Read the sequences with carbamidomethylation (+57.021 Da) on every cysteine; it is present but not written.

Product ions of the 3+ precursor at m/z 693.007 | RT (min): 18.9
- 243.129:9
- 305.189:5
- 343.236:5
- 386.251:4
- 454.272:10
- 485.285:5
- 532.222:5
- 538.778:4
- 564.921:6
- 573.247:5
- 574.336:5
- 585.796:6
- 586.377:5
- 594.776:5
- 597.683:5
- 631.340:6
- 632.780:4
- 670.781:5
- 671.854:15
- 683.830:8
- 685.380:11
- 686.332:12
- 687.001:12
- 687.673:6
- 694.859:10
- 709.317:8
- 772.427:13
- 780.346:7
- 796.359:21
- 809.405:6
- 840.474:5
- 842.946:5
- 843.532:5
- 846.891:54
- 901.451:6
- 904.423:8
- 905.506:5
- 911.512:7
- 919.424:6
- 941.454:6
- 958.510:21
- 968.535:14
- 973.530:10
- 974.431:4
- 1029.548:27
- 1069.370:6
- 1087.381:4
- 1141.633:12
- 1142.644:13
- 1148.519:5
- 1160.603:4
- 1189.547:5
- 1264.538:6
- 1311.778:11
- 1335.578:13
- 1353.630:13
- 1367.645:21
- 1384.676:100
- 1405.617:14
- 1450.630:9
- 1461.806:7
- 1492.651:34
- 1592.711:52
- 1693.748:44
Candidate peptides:
1. GTLLTVSAADGSSHACVSDTK: leaning
Precursor neutral mass: 2075.999 Da
Peak annotations:
- 243.129:9 "unassigned"
- 305.189:5 "unassigned"
- 343.236:5 "unassigned"
- 386.251:4 "unassigned"
- 454.272:10 "unassigned"
- 485.285:5 "unassigned"
- 532.222:5 "unassigned"
- 538.778:4 "unassigned"
- 564.921:6 "unassigned"
- 573.247:5 "unassigned"
- 574.336:5 "unassigned"
- 585.796:6 "unassigned"
- 586.377:5 "unassigned"
- 594.776:5 "unassigned"
- 597.683:5 "unassigned"
- 631.340:6 "unassigned"
- 632.780:4 "unassigned"
- 670.781:5 "unassigned"
- 671.854:15 "unassigned"
- 683.830:8 "unassigned"
- 685.380:11 "unassigned"
- 686.332:12 "unassigned"
- 687.001:12 "prec-18^3"
- 687.673:6 "unassigned"
- 694.859:10 "unassigned"
- 709.317:8 "y6"
- 772.427:13 "unassigned"
- 780.346:7 "y7"
- 796.359:21 "y16^2"
- 809.405:6 "unassigned"
- 840.474:5 "unassigned"
- 842.946:5 "unassigned"
- 843.532:5 "unassigned"
- 846.891:54 "y17^2"
- 901.451:6 "unassigned"
- 904.423:8 "unassigned"
- 905.506:5 "unassigned"
- 911.512:7 "unassigned"
- 919.424:6 "unassigned"
- 941.454:6 "unassigned"
- 958.510:21 "unassigned"
- 968.535:14 "unassigned"
- 973.530:10 "unassigned"
- 974.431:4 "unassigned"
- 1029.548:27 "unassigned"
- 1069.370:6 "unassigned"
- 1087.381:4 "unassigned"
- 1141.633:12 "unassigned"
- 1142.644:13 "unassigned"
- 1148.519:5 "y11"
- 1160.603:4 "b13"
- 1189.547:5 "unassigned"
- 1264.538:6 "unassigned"
- 1311.778:11 "unassigned"
- 1335.578:13 "unassigned"
- 1353.630:13 "unassigned"
- 1367.645:21 "unassigned"
- 1384.676:100 "unassigned"
- 1405.617:14 "y14"
- 1450.630:9 "unassigned"
- 1461.806:7 "unassigned"
- 1492.651:34 "y15"
- 1592.711:52 "unassigned"
- 1693.748:44 "unassigned"

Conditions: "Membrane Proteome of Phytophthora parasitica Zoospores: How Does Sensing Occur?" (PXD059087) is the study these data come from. Source species: Phytophthora nicotianae. Sample details: material: zoospore flagella membrane fraction; time: zoospore stage; medium: V8 liquid medium, then 2% water agar for 7 days, zoospores released in water; extract: membrane-enriched (Mem-PER), SDS-PAGE gel band in-gel tryptic digest. The sample was digested using trypsin. Data acquired on timsTOF Pro.